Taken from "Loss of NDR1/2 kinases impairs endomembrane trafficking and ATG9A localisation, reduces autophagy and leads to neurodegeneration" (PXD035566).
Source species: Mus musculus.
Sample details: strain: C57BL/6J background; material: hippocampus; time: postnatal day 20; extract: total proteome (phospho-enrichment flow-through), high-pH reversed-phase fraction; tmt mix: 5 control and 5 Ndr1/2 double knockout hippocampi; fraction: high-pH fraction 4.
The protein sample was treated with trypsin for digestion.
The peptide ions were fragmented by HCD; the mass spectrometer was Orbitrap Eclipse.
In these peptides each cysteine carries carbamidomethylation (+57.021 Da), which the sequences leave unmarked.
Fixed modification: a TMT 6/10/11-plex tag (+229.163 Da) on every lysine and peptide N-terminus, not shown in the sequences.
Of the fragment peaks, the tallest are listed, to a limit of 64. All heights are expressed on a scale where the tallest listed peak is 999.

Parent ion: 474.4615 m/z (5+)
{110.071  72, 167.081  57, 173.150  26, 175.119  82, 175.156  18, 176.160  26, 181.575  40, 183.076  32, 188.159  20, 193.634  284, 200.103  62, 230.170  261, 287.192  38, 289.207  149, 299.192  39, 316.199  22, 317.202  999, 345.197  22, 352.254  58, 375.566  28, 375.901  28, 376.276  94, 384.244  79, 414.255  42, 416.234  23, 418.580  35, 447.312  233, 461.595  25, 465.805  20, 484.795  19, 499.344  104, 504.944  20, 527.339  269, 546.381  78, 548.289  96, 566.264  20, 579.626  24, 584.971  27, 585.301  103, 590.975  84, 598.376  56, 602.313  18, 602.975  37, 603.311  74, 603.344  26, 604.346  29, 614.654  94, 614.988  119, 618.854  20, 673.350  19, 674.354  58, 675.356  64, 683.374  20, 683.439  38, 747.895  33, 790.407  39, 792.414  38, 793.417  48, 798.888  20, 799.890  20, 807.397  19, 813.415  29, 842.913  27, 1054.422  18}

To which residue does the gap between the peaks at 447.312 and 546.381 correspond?
The separation is 99.069, consistent with valine (V) at residue mass 99.068.

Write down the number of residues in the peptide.
Its length is 16 residues.

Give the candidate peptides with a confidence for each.
SPLAQMEEERREHVAK (0.99)

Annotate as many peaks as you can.
immonium H = 110.071; int(AQ) = 200.103; intact tag = 230.170; a1 = 289.207; b1 = 317.202; y7^3+ = 375.566; y7^3+ 13C = 375.901; y1 = 376.276; b2 = 414.255; y8^3+ = 418.580; y2 = 447.312; y9^3+ = 461.595; y6^2+ = 484.795; a3 = 499.344; b3 = 527.339; y3 = 546.381; y11^3+ = 548.289; y12^3+ = 590.975; b4 = 598.376; y13^3+ = 614.654; y13^3+ 13C = 614.988; y8-NH3^2+ = 618.854; y9-NH3^2+ = 683.374; y4 = 683.439; y10-NH3^2+ = 747.895; y11-NH3^2+ = 813.415

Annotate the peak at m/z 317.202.
Identity of m/z 317.202: b1 - the first residue (S), charge 1+.

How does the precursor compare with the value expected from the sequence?
m/z (calc) = 474.4620; error = -1.0 ppm.